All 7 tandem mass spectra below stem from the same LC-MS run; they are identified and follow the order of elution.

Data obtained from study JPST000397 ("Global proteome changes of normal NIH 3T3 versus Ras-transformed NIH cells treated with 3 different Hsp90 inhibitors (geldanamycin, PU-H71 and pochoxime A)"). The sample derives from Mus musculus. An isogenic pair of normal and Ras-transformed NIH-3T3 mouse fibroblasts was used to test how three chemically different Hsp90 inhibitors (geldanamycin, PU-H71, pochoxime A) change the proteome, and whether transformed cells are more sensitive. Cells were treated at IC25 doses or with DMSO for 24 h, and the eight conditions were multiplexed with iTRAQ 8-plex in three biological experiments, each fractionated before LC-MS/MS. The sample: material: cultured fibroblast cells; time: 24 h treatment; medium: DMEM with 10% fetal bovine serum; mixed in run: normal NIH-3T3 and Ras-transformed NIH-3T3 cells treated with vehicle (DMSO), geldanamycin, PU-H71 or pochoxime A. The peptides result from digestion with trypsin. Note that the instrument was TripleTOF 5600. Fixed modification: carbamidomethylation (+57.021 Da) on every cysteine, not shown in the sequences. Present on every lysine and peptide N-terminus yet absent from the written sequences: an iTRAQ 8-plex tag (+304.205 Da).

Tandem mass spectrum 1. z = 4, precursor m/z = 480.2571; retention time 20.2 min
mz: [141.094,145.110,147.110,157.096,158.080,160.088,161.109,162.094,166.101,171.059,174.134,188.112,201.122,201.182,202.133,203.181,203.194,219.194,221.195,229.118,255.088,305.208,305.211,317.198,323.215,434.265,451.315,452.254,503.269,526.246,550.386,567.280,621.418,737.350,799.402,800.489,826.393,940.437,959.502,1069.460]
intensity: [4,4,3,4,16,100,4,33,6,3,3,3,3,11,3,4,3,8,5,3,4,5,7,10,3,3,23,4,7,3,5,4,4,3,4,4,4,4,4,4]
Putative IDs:
#1 M(+15.99)DSTANEVEAVK (high)
Molecular formula: C66[13C]14H136N20[15N]2O29S; Matched intensity: 20%; Bond coverage: 8 of 11
Fragment matches:
305.211 → cleaved tag
451.315 → y1
452.254 → b1
550.386 → y2
567.280 → b2
621.418 → y3
737.350 → b4-18
826.393 → b5
940.437 → b6
959.502 → p^2
1069.460 → b7

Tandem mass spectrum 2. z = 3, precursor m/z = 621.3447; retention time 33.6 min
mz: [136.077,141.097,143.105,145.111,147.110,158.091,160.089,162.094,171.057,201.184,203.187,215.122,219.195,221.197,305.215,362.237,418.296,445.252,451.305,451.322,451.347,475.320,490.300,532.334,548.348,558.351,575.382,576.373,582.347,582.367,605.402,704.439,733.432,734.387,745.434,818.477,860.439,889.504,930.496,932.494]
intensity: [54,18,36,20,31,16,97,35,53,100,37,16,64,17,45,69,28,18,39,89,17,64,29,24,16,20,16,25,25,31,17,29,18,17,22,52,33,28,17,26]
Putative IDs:
#1 GITQNALDYMK (high)
Molecular formula: C68[13C]14H136N20[15N]2O24S; Matched intensity: 40%; Bond coverage: 10 of 10
Fragment matches:
136.077 → imm Y
305.215 → cleaved tag
362.237 → b1
451.322 → y1
475.320 → b2
558.351 → b3-18
576.373 → b3
582.367 → y2
704.439 → b4
745.434 → y3
818.477 → b5
860.439 → y4
889.504 → b6

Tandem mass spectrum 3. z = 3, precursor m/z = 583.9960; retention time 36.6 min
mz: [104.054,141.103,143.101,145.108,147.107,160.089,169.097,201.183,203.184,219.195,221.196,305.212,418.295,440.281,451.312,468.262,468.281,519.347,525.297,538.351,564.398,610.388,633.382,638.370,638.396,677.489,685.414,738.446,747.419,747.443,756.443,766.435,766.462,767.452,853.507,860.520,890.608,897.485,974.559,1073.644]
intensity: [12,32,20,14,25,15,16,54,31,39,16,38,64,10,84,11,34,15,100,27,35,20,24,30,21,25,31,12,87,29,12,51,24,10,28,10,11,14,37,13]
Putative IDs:
#1 YGIQMPAFSK (high)
Molecular formula: C67[13C]14H128N18[15N]2O20S; Matched intensity: 43%; Bond coverage: 9 of 9
Fragment matches:
104.054 → imm M
305.212 → cleaved tag
440.281 → a1
451.312 → y1
468.281 → b1
525.297 → b2
538.351 → y2
610.388 → a3
638.370 → b3
685.414 → y3
738.446 → y4-18
756.443 → y4
766.435 → b4
853.507 → y5
897.485 → b5

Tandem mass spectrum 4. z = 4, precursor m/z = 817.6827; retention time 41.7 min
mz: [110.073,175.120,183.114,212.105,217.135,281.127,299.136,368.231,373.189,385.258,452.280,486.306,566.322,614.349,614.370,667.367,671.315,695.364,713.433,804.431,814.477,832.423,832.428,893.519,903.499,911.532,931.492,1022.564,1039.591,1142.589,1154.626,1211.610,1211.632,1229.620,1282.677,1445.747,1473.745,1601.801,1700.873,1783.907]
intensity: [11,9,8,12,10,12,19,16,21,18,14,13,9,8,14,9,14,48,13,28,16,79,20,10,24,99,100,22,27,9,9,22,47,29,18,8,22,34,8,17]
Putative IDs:
#1 FGGEHVPNSPFQVTALAGDQPTVQTPLR (high)
Molecular formula: C139[13C]7H227N40[15N]O44; Matched intensity: 94%; Bond coverage: 21 of 27
Fragment matches:
110.073 → imm H
175.120 → y1
212.105 → internal PN
281.127 → internal PNS-18
299.136 → internal PNS
368.231 → y3-17
373.189 → internal PFQ
385.258 → y3
452.280 → b1
486.306 → y4
566.322 → b3
614.370 → y5
671.315 → internal PNSPFQ
695.364 → b4
713.433 → y6
804.431 → a5
814.477 → y7
832.423 → b5
893.519 → y8-18
903.499 → a6
911.532 → y8
931.492 → b6
1022.564 → y9-17
1039.591 → y9
1142.589 → b8
1154.626 → y10
1211.610 → b9-18
1211.632 → y11
1229.620 → b9
1282.677 → y12
1445.747 → a11
1473.745 → b11
1601.801 → b12
1700.873 → b13
1783.907 → b14-18

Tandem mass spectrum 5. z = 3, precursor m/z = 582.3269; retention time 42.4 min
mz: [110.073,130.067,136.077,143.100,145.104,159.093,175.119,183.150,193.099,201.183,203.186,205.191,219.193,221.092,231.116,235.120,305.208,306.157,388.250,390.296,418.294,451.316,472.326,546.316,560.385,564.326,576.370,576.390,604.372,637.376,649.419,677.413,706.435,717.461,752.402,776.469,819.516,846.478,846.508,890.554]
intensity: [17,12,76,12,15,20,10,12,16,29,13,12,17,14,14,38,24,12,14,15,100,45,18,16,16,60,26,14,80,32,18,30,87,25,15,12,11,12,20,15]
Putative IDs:
#1 LWIEFDGEK (high)
Molecular formula: C68[13C]14H125N17[15N]2O22; Matched intensity: 39%; Bond coverage: 7 of 8
Fragment matches:
159.093 → imm W
305.208 → cleaved tag
390.296 → a1
418.294 → b1
451.316 → y1
576.370 → a2
604.372 → b2
637.376 → y3
717.461 → b3
752.402 → y4
846.508 → b4
Probably co-isolated: TTGIVMDSGDGVTHTVPIYEGYALPHAILR [z=6] - y1 175.119, b3 564.326, b4 677.413, y6 706.435, y7 819.516, y8 890.554

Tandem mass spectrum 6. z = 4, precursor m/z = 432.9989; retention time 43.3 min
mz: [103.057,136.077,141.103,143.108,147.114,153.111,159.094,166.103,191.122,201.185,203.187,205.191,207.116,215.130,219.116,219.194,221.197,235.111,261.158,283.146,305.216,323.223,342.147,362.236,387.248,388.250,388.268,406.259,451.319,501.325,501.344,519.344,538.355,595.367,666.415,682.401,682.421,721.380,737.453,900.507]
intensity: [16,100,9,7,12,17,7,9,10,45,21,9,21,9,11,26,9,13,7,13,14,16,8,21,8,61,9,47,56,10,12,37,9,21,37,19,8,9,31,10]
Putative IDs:
#1 TIFAYFSGSK (high)
Molecular formula: C68[13C]14H125N17[15N]2O21; Matched intensity: 47%; Bond coverage: 9 of 9
Fragment matches:
136.077 → imm Y
261.158 → internal IF
406.259 → b1
451.319 → y1
501.325 → b2-18
519.344 → b2
538.355 → y2
595.367 → y3
666.415 → b3
682.401 → y4
737.453 → b4
900.507 → b5

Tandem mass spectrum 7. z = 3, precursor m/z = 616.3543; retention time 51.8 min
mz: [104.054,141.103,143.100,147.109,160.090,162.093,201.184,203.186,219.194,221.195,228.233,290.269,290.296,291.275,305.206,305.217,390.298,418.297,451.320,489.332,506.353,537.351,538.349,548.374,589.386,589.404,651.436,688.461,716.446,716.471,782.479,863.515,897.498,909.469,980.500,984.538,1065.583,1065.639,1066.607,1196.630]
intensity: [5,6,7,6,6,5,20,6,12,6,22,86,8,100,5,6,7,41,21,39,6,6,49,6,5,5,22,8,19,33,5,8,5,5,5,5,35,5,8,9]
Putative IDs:
#1 LAQVFSDMISK (high)
Molecular formula: C69[13C]14H139N19[15N]2O23S; Matched intensity: 45%; Bond coverage: 9 of 10
Fragment matches:
104.054 → imm M
390.298 → a1
418.297 → b1
451.320 → y1
489.332 → b2
538.349 → y2
589.404 → a3
651.436 → y3
688.461 → a4
716.471 → b4
782.479 → y4
863.515 → b5
897.498 → y5
984.538 → y6
1065.583 → b7
1196.630 → b8